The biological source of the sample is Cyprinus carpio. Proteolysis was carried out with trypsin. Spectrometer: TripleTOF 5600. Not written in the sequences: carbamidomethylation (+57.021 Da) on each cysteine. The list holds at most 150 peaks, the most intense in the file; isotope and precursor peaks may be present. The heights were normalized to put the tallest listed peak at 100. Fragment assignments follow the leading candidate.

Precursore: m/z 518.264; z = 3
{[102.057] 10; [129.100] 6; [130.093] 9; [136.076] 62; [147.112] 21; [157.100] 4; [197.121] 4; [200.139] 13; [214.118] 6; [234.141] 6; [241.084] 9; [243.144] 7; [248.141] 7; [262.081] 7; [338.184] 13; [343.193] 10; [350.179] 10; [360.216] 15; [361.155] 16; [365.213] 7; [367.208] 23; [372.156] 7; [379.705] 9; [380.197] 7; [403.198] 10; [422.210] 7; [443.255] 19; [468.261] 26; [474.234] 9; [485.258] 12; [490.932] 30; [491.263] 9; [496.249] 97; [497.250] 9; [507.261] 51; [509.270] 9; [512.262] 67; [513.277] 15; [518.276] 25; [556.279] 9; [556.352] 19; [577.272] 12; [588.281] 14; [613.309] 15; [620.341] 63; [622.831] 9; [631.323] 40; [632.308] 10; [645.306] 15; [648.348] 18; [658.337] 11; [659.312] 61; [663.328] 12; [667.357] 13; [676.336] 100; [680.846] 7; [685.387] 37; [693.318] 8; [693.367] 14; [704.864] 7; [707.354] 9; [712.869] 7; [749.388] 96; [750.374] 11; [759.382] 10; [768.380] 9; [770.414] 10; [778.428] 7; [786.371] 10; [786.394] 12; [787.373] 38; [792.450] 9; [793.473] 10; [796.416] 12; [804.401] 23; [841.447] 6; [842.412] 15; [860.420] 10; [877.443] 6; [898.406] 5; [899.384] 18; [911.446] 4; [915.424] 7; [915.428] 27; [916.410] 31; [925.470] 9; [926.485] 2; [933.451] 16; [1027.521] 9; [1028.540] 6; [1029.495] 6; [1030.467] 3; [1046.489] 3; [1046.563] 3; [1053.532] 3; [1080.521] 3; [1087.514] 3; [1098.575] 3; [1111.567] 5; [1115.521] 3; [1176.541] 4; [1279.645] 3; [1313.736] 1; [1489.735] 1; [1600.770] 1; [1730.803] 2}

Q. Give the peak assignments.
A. 147.112 y1+ +K | 507.261 y4+ +M[Oxidation]NV | 620.341 y5+ +L | 749.388 y6+ +E | 877.443 y7+ +Q | 663.328 y10++ +REY | 712.869 y11++ +V | 513.277 b4+ | 676.336 b5+ +Y | 804.401 b6+ +Q | 933.451 b7+ +E | 343.193 y3-NH3+ | 685.387 y6-CH4SO+ | 860.420 y7-NH3+ | 367.208 b3-NH3+ | 496.249 b4-NH3+ | 248.141 b4-H2O++ | 658.337 b5-H2O+ | 659.312 b5-NH3+ | 786.394 b6-H2O+ | 787.373 b6-NH3+ | 915.428 b7-H2O+ | 916.410 b7-NH3+ | 1029.495 b8-NH3+ | 1176.541 b9-NH3+ | 588.281 b9-H2O++ | 645.306 b10-H2O++ | 200.139 a2+ | 648.348 a5+ | 512.262 precursor-H2O+++ | 214.118 internal NV | 361.155 internal M[Oxidation]NV | 474.234 internal LM[Oxidation]NV | 577.272 internal REYQ | 136.076 Y immonium | 497.250 b4-NH3+ 13C

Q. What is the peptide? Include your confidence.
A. QVREYQELM[Oxidation]NVK (very high, 99%)

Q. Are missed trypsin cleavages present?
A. Missed sites: 1, after R3.